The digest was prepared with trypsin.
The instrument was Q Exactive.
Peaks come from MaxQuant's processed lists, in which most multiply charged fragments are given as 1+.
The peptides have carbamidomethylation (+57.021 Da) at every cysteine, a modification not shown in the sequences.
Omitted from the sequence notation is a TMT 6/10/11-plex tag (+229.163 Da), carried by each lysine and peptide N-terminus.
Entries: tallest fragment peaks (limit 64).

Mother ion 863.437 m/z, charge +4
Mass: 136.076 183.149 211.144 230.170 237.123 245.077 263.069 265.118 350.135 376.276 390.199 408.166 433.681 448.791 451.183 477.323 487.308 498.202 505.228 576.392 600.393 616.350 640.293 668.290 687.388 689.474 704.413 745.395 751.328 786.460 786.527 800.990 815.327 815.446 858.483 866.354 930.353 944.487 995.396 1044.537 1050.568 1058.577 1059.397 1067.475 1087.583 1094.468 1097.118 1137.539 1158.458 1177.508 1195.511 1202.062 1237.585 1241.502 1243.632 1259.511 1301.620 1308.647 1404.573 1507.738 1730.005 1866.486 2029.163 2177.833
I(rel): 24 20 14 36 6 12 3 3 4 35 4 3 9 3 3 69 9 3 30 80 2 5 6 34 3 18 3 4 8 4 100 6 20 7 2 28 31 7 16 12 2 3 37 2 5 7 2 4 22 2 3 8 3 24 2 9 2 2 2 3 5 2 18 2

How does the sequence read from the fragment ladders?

Precursor record: m/z 863.437 | charge 4+ | neutral mass 3449.719 Da.

y fragments, read from the C-terminus, starting with one water and one proton (19.018):
y1 376.276: +357.258 = K(+229.16)
y2 477.323: +101.047 = T
y3 576.392: +99.069 = V
y4 689.474: +113.082 = L/I
y5 786.527: +97.053 = P
y? 1730.005: +943.478 = a gap (residues unknown)
y? 2029.163: +299.158 = tentatively L/I + W, order unknown
From: last y ion; to: whole peptide (MH+); difference: 1421.56 = a gap (residues unknown)

b series | from N-terminus | start H+ (1.007):
b1 390.199: +389.192 = C(+57.02) with the terminal +229.16
b2 505.228: +115.029 = D
b3 668.290: +163.062 = Y
b4 815.327: +147.037 = M(+15.99)
b5 930.353: +115.026 = D
b6 1059.397: +129.044 = E
b7 1158.458: +99.061 = V
b8 1259.511: +101.053 = T

Joining the ladders at b 1259.511 and y 2029.163: 163.06 = Y

From these steps alone: CDYM(ox)DEVTY[gap 299.158][gap 943.478]PLVTK. Each L may be isoleucine.

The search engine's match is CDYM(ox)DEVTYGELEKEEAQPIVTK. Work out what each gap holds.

GEL accounts for the 299.158 gap (calc. 299.148).
EK(tmt)EEAQ accounts for the 943.478 gap (calc. 943.481).
Whole peptide: calculated 3449.719 Da, measured 3449.719.

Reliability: 99%
What each peak is: 786.527: y5+; 576.392: y3+; 477.323: y2+; 1059.397: b6+; 230.170: whole tag; 376.276: y1+; 668.290: b3+; 930.353: b5+; 505.228: b2+; 866.354: b5-CH4SO+; 1241.502: b8-H2O+; 136.076: Imm-Y; 1158.458: b7+; 815.327: b4+; 183.149: internal-PI-CO; 2029.163: y14+; 689.474: y4+; 995.396: b6-CH4SO+; 211.144: internal-PI; 245.077: internal-DE; 1259.511: b8+; 487.308: internal-EK; 751.328: b4-CH4SO+; 1094.468: b7-CH4SO+; 640.293: a3+; 237.123: internal-TY-CO; 800.990: y10++; 1730.005: y11+; 616.350: internal-EKE; 350.135: internal-YGE; 390.199: b1+; 745.395: internal-EKEE; 448.791: y6-H2O++; 1195.511: b8-CH4SO+; 263.069: internal-M(ox)D; 265.118: internal-TY; 687.388: internal-KEEA; 451.183: internal-TYGE; 600.393: internal-LEK; 1404.573: b9-H2O+